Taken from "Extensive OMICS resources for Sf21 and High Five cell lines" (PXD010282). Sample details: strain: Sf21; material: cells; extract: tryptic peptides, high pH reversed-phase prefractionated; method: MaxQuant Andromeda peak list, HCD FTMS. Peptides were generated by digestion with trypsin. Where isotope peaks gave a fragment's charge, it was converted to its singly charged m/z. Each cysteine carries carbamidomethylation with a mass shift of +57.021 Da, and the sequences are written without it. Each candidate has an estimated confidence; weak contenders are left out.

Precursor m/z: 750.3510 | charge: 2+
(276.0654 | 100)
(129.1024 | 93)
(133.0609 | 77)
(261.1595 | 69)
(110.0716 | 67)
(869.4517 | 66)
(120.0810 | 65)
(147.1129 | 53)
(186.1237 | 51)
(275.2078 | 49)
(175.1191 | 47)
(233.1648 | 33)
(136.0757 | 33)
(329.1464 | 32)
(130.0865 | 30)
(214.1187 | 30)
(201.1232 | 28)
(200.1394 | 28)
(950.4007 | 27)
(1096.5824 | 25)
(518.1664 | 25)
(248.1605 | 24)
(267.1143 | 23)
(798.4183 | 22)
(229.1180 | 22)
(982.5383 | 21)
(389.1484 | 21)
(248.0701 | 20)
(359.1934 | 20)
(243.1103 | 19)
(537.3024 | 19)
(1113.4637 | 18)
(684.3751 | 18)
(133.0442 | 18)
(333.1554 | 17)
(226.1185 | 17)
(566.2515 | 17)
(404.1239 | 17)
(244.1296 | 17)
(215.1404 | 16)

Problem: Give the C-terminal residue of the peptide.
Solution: K (lysine).

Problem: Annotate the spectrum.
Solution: 120.08 -> Imm-F, 129.10 -> y1-H2O, 130.09 -> y1-NH3, 133.04 -> Imm-C(cam), 147.11 -> y1, 248.07 -> a2, 275.21 -> y2, 276.07 -> b2, 333.16 -> internal ANF, 404.12 -> b3, 518.17 -> b4, 537.30 -> y4, 684.38 -> y5, 798.42 -> y6, 869.45 -> y7, 982.54 -> y8, 1096.58 -> y9

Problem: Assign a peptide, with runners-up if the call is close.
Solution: DCQNIANFFDKK
How sure: confident, 99%

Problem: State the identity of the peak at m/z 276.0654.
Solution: That's b2 at m/z 276.0654, in other words the first 2 residues (DC), charge 1+.

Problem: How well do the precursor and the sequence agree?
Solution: Error 0.0 ppm vs. calculated m/z 750.3510.

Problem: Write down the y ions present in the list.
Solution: y1, y2, y4, y5, y6, y7, y8 and y9.

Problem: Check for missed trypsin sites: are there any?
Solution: Total missed: 1 (after K11).